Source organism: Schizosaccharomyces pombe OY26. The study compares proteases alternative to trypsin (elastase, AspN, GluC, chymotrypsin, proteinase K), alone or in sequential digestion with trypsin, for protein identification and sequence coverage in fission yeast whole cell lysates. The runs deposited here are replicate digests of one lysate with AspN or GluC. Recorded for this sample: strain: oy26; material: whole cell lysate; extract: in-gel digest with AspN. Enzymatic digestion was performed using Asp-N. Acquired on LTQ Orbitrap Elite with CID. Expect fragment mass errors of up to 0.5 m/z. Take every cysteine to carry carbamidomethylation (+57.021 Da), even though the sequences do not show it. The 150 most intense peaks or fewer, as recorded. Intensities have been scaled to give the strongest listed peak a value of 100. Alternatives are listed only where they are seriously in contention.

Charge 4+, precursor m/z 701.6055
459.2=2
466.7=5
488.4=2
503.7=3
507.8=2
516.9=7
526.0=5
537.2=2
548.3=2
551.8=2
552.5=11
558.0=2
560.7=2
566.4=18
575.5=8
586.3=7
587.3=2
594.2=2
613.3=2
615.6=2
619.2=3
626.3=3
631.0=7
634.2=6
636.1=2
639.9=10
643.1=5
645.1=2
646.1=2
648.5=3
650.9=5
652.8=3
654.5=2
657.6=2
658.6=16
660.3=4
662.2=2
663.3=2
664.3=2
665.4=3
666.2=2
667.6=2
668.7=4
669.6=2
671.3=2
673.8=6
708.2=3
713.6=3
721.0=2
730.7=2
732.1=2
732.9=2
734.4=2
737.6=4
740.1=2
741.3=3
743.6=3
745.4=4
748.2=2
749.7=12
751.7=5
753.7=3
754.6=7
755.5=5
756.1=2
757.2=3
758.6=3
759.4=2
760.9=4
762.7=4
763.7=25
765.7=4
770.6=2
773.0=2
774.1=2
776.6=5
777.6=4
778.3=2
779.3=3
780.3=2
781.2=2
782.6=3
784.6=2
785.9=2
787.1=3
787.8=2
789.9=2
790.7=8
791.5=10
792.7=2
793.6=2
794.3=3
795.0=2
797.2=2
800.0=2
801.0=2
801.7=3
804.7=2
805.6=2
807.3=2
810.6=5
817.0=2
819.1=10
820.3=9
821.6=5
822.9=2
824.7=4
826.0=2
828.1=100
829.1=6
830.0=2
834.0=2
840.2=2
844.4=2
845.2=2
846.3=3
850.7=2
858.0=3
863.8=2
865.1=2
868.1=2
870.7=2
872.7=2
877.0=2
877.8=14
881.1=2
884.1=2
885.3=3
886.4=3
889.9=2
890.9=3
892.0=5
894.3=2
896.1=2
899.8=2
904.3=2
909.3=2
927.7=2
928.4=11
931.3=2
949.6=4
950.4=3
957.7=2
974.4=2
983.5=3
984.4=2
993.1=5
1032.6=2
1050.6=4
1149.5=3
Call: DRAQDYAETVEQPEVWSRLAKAQL
ID confidence: confident
Formula: C122H191N35O41; Theoretical neutral mass: 2802.3937 Da; Mass error: -0.3 ppm; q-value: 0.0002
Peak assignments: 552.5 (y(14)(3+)); 566.4 (b(10)-H2O(2+)); 639.9 (b(11)(2+)); 763.7 (y(13)(2+)); 819.1 (y(14)-H2O(2+) or b(21)-H2O(3+)); 828.1 (y(14)(2+)); 877.8 (y(15)(2+)); 928.4 (y(16)(2+)); 1149.5 (b(10))